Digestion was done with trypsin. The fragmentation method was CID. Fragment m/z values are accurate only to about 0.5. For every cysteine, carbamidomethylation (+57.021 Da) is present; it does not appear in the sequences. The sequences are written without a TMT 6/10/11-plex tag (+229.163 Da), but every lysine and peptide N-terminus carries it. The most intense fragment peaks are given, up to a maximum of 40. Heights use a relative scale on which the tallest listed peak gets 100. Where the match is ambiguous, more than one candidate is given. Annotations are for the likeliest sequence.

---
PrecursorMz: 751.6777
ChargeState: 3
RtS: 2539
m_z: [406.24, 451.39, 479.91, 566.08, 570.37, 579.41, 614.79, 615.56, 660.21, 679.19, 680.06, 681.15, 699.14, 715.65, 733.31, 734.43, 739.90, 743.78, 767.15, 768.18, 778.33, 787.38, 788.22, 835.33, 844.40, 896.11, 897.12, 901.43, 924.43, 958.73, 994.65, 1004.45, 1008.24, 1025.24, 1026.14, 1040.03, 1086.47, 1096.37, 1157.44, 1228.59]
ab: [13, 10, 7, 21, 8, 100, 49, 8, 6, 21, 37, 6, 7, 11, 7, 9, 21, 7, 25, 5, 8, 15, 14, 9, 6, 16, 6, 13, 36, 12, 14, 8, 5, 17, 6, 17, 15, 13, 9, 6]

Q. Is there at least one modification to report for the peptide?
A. No modifications to list.

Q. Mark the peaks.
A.
406.24,y(3)
566.08,y(4)
680.06,y(5)
767.15,y(6)
896.11,y(7)
1025.24,y(8)
1096.37,y(9)
733.31,y(13)++
660.21,b(5)
901.43,b(7)
451.39,b(7)++
1086.47,b(9)
1157.44,b(10)
579.41,b(10)++
1228.59,b(11)
614.79,b(11)++
679.19,b(12)++
743.78,b(13)++
787.38,b(14)++
844.40,b(15)++
924.43,b(16)++
1004.45,b(17)++
1040.03,b(18)++
1008.24,y(8)-NH3
570.37,b(10)-H2O++
778.33,b(14)-H2O++
835.33,b(15)-H2O++
681.15,y(5) M+1
768.18,y(6) M+1
897.12,y(7) M+1
1026.14,y(8) M+1

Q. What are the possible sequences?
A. SGTGQQLGQAAEESNCCAR (prob. 0.99)

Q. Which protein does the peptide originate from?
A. Phospholipid scramblase 3 (Plscr3, Q9JIZ9), residues 111 to 129.

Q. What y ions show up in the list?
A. y3, y4, y5, y6, y7, y8, y9 and y13.